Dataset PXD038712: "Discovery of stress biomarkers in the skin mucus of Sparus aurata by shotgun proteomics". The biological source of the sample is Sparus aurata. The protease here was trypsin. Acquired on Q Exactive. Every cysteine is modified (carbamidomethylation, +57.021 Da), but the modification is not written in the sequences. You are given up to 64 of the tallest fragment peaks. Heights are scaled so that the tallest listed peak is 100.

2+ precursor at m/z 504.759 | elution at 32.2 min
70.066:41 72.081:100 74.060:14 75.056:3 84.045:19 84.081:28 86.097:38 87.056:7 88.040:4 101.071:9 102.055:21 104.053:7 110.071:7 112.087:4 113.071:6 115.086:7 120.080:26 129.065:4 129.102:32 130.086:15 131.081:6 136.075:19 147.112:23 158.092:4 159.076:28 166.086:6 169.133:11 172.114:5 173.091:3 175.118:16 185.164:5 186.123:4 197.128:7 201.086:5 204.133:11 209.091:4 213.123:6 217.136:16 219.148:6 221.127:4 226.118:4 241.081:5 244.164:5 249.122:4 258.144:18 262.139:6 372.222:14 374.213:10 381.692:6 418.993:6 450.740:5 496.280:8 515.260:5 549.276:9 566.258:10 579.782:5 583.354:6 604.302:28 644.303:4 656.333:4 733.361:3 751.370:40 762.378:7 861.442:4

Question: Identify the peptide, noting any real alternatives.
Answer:
1. TGVFTEAQR 99%

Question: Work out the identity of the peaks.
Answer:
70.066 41 ?
72.081 100 Imm-V
74.060 14 a1
75.056 3 ?
84.045 19 Imm-E-H2O
84.081 28 ?
86.097 38 ?
87.056 7 ?
88.040 4 ?
101.071 9 Imm-Q
102.055 21 Imm-E
104.053 7 ?
110.071 7 ?
112.087 4 Imm-R-NH3
113.071 6 ?
115.086 7 ?
120.080 26 Imm-F
129.065 4 ?
129.102 32 ?
130.086 15 ?
131.081 6 a2
136.075 19 ?
147.112 23 ?
158.092 4 y1-NH3
159.076 28 b2
166.086 6 ?
169.133 11 ?
172.114 5 ?
173.091 3 ?
175.118 16 y1
185.164 5 ?
186.123 4 ?
197.128 7 ?
201.086 5 ?
204.133 11 ?
209.091 4 ?
213.123 6 ?
217.136 16 ?
219.148 6 ?
221.127 4 ?
226.118 4 ?
241.081 5 ?
244.164 5 ?
249.122 4 ?
258.144 18 b3
262.139 6 ?
372.222 14 ?
374.213 10 y3
381.692 6 ?
418.993 6 ?
450.740 5 ?
496.280 8 ?
515.260 5 ?
549.276 9 ?
566.258 10 ?
579.782 5 ?
583.354 6 ?
604.302 28 y5
644.303 4 ?
656.333 4 ?
733.361 3 y6-H2O
751.370 40 y6
762.378 7 ?
861.442 4 ?